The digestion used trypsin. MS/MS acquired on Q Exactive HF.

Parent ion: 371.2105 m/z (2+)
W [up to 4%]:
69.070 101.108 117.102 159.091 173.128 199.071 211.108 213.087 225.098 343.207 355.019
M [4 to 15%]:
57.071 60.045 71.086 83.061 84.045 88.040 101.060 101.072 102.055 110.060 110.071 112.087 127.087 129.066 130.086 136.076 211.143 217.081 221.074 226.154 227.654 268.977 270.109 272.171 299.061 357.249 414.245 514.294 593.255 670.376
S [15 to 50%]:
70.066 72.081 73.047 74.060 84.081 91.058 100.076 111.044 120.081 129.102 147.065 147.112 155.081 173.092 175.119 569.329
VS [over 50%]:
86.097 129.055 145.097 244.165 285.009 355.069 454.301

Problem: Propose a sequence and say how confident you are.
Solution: ATDPLPK - almost certain

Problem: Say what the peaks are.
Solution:
- immonium P, 70.066
- immonium T, 74.060
- immonium K-NH3, 84.081
- immonium L/I, 86.097
- immonium D, 88.040
- immonium K, 101.108
- y1-H2O, 129.102
- y1-NH3, 130.086
- a2, 145.097
- y1, 147.112
- b2-H2O, 155.081
- b2, 173.092
- y2-H2O, 226.154
- y4 2+, 227.654
- y2, 244.165
- b3-H2O, 270.109
- y3, 357.249
- y4, 454.301
- y5, 569.329
- y6, 670.376

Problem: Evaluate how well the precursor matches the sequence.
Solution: The error is -0.5 ppm, given a calculated m/z of 371.2107.

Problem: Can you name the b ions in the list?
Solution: b2.

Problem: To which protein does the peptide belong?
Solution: Glycine amidinotransferase, mitochondrial (GATM, Q2HJ74), residues 56 to 62.